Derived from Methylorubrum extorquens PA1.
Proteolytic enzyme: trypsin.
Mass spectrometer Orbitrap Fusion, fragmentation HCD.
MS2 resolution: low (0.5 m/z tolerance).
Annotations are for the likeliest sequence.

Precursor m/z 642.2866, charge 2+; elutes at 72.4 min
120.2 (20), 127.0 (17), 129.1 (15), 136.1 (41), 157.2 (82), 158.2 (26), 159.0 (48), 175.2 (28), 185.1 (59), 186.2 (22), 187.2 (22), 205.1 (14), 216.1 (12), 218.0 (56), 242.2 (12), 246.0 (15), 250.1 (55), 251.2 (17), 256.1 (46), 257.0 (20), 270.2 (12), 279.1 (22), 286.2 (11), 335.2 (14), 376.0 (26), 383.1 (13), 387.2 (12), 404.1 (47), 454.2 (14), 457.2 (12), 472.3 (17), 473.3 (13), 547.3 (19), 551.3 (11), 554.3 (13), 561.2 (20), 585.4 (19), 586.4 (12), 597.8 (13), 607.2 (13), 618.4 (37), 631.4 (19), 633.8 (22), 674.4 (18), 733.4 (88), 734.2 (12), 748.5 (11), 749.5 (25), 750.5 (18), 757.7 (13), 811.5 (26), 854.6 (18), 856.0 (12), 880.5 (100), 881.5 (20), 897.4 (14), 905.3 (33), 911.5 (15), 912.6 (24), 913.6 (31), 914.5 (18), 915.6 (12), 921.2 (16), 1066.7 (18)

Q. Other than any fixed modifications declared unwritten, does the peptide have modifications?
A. Yes, this peptide has carbamidomethylation on C1 and carbamidomethylation on C7.

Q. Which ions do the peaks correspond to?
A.
120.2 F immonium
157.2 y1-H2O
159.0 W immonium
175.2 y1
218.0 b2
387.2 y3
404.1 b3
547.3 y4
551.3 b4
618.4 y5
733.4 y6
734.2 y6 iso1
880.5 y7
881.5 y7 iso1
897.4 b7
1066.7 y8

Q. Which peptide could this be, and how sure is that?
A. C[Carbamidomethyl]GWFDAC[Carbamidomethyl]LVR, 99%

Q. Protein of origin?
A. Adenylosuccinate synthetase (purA, B7L289), residues 307 to 316.

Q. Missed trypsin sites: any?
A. The peptide contains none.

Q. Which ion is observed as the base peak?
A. m/z 880.5 represents y7, namely the last 7 residues (FDACLVR), charge 1+.